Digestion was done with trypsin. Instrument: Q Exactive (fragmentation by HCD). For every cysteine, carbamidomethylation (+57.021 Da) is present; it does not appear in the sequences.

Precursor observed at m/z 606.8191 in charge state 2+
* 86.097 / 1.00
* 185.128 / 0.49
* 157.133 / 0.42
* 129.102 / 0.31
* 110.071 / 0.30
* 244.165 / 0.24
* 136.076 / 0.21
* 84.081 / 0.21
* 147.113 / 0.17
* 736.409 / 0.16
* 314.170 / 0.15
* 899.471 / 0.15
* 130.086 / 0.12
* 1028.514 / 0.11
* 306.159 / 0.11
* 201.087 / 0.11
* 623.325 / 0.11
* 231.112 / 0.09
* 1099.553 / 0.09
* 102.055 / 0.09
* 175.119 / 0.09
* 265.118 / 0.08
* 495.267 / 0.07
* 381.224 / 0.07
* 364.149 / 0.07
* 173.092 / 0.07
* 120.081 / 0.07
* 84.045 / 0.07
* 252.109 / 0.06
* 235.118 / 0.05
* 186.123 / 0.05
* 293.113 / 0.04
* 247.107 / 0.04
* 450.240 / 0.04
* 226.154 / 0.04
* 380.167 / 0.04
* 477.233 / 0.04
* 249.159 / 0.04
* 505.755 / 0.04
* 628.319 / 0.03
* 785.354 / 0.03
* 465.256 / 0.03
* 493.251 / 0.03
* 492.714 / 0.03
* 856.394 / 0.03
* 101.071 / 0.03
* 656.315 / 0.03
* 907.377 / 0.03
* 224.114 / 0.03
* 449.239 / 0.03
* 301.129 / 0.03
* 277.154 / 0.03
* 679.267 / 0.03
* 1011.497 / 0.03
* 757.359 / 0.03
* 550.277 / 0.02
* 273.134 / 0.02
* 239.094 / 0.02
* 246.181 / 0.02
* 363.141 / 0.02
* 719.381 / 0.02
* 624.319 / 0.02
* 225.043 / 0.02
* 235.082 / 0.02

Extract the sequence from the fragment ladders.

The uncharged mass of the precursor at m/z 606.8191 (2+) is 1211.624 Da.

Reading the y ions from the C-terminus, with water plus a proton (19.018) as the start:
y1 147.113: +128.095 = K
y2 244.165: +97.052 = P
y3 381.224: +137.059 = H
y4 495.267: +114.043 = N
y5 623.325: +128.058 = Q
y6 736.409: +113.084 = L/I
y7 899.471: +163.062 = Y
y8 1028.514: +129.043 = E
y9 1099.553: +71.039 = A
From: last y ion; to: whole peptide (MH+); difference: 113.08 = L/I

The b series goes from the N-terminus, and its starting value is a proton (1.007):
b2 185.128: +184.121 = possibly A + L/I (order not shown)
b3 314.170: +129.042 = E
b4 477.233: +163.063 = Y

The peptide comes out as IAEYLQNHPK, calculated mass 1211.630 Da. Note that the steps do not separate L from I.

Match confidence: good, 90%
Ions assigned: y1 147.113 | y2 244.165 | y3 381.224 | y4 495.267 | y5 623.325 | y6 736.409 | y7 899.471 | y7++ 450.240 | y8 1028.514 | y9 1099.553 | y9++ 550.277 | b2 185.128 | b3 314.170 | b4 477.233 | y1-H2O 129.102 | y1-NH3 130.086 | y2-H2O 226.154 | y6-NH3 719.381 | y8-NH3 1011.497 | y8-H2O++ 505.755 | a2 157.133 | a4 449.239 | int(AE-CO) 173.092 | int(AE) 201.087 | int(NH-CO) 224.114 | int(HP) 235.118 | int(YL-CO) 249.159 | int(NH) 252.109 | int(EY-CO) 265.118 | int(YL) 277.154 | int(EY) 293.113 | int(AEY) 364.149 | int(QNH) 380.167 | int(LQNH) 493.251 | E-H2O immonium 84.045 | K-NH3 immonium 84.081 | L/I immonium 86.097 | Q immonium 101.071 | E immonium 102.055 | H immonium 110.071 | Y immonium 136.076